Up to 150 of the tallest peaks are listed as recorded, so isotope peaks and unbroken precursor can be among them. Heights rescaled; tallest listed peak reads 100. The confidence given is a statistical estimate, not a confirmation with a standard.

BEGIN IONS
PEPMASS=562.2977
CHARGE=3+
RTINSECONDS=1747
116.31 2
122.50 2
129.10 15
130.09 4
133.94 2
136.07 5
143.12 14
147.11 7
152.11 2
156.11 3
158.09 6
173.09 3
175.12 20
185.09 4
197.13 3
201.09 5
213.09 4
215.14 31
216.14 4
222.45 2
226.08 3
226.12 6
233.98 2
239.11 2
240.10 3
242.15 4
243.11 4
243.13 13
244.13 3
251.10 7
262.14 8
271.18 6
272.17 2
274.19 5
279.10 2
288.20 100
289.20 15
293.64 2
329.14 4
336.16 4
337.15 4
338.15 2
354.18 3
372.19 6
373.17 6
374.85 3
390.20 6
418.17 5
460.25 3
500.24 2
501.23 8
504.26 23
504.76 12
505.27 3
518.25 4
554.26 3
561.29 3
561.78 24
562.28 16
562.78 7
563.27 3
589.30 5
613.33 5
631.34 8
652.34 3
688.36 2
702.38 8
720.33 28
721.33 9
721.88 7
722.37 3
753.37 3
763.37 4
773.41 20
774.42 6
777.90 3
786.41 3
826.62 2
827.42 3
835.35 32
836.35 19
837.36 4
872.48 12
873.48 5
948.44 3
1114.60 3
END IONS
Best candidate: LEAEQNKVAALQQDK
Probability correct: 99%
Alternative assignments: none close
Modifications: none | Mass error: -4.7 ppm | Matched intensity: 30% | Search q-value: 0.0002 | Taxon: Nitrospira moscoviensis | Order not shown by the fragments: A3-K7
Ions assigned: 129.10 = y1-H2O, 130.09 = y1-NH3, 147.11 = y1, 215.14 = a2, 216.14 = a2 M+1, 242.15 = VAA internal, 243.13 = b2, 244.13 = b2 M+1, 262.14 = y2, 329.14 = AEQ internal, 372.19 = y3-H2O, 373.17 = y3-NH3, 390.20 = y3, 500.24 = y4-H2O, 501.23 = y4-NH3, 518.25 = y4, 613.33 = y5-H2O, 631.34 = y5, 702.38 = y6, 721.88 = y13++, 773.41 = y7, 774.42 = y7 M+1, 777.90 = y14-NH3++, 786.41 = y14++, 872.48 = y8, 873.48 = y8 M+1

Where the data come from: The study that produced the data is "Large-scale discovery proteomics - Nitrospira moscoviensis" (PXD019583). The material is from Nitrospira moscoviensis. Sample details: run type: fraction series; strain: M-1; genome: NZ_CP011801.1; material: cells; medium: NOB mineral salts medium with nitrite; setting: membrane bioreactor, steady state; extract: soluble protein fraction, high pH reversed-phase fractionated; fraction: high pH fraction 2. Protease: trypsin. The experiment used Q Exactive as its mass spectrometer.